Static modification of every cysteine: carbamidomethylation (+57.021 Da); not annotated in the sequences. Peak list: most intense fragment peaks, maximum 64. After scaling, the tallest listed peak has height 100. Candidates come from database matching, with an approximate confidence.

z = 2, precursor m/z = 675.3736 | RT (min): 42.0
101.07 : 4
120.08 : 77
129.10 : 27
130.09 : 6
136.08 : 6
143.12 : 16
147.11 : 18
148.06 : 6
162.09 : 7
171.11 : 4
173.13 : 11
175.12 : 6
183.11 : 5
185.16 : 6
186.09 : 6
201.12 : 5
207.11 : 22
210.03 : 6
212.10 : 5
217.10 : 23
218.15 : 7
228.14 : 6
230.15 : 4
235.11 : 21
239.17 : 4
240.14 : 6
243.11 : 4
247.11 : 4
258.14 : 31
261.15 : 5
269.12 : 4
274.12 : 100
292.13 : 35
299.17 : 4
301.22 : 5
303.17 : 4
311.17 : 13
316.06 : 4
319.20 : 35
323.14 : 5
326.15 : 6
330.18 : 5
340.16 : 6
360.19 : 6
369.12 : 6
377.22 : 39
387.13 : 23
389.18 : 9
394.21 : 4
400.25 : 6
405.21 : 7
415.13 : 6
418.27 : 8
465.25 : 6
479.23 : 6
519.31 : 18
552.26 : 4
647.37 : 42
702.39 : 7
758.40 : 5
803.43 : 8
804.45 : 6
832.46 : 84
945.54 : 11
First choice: FSGLLGQGATVTAK [0.99]
Formula: C60H100N16O19
Matched intensity: 75%
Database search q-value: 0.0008
From protein: Pro-interleukin-16 (Il16, O54824)
Residues: 877-890
Protein's organism: Mus musculus
Order taken from the database: F1-S2, G6-Q7, G8-A9
Explained peaks:
immonium Q: 101.07
immonium F: 120.08
y1-H2O: 129.10
y1-NH3: 130.09
GL-CO internal: 143.12
y1: 147.11
GL internal: 171.11
GQ internal: 186.09
y2-NH3: 201.12
a2: 207.11
b2-H2O: 217.10
y2: 218.15
b2: 235.11
SGL-H2O internal: 240.14
GQG internal: 243.11
SGL internal: 258.14
b3-H2O: 274.12
b3: 292.13
LGQ internal: 299.17
y3: 319.20
a4: 377.22
b4: 405.21
y4: 418.27
y5: 519.31
y7: 647.37
y8-NH3: 758.40
y9: 832.46
y10: 945.54

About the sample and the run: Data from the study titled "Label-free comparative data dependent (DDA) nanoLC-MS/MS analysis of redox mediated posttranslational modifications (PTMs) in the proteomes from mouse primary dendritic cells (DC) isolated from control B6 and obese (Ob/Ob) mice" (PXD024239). The material is from Mus musculus. The study asks whether obesity and type 2 diabetes-like metabolic conditions increase glycation, glycoxidation and carbonylation of proteins in antigen presenting cells. Dendritic cells were isolated from leptin-deficient Ob/Ob mice and age-matched C57BL/6 controls in biological triplicates, and label-free bottom-up proteomics mapped redox-mediated post-translational modifications. The sample was digested using trypsin. Spectrometer: Q Exactive HF.